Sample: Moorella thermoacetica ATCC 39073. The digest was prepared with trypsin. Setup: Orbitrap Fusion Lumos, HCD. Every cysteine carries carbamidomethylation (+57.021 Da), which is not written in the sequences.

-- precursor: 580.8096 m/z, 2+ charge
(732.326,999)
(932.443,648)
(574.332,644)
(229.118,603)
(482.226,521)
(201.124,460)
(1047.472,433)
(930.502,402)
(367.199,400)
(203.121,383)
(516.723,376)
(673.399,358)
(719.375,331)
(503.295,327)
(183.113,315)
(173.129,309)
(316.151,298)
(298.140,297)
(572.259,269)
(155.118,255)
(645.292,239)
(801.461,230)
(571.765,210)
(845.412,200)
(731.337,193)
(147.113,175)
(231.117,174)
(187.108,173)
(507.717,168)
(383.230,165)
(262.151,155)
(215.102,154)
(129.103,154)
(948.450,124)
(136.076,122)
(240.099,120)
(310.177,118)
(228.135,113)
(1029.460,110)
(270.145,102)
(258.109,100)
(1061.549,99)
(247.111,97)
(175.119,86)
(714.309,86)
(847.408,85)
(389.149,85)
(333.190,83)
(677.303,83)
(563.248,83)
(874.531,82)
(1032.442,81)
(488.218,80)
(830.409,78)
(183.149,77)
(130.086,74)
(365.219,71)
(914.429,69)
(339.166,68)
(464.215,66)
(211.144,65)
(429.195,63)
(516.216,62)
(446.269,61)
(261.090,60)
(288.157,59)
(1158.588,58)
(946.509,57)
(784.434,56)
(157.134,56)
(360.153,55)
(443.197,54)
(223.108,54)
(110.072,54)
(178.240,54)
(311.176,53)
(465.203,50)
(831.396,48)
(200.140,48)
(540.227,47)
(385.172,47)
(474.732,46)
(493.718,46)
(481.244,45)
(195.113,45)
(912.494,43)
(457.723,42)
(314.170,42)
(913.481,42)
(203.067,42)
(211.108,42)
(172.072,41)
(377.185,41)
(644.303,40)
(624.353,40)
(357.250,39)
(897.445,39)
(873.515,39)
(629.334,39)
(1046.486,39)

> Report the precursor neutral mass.
The calculation (m/z − 1.00728) × 2 returns 1159.605 Da.

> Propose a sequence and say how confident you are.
{"VMEQVAGLTGR": "near certain"}

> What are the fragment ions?
175.119	y1
333.190	y3
446.269	y4
503.295	y5
574.332	y6
673.399	y7
801.461	y8
930.502	y9
1061.549	y10
231.117	b2
488.218	b4
784.434	y8-NH3
912.494	y9-H2O
913.481	y9-NH3
203.121	a2
228.135	int. VAG
389.149	int. MEQ

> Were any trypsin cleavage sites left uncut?
Zero missed sites.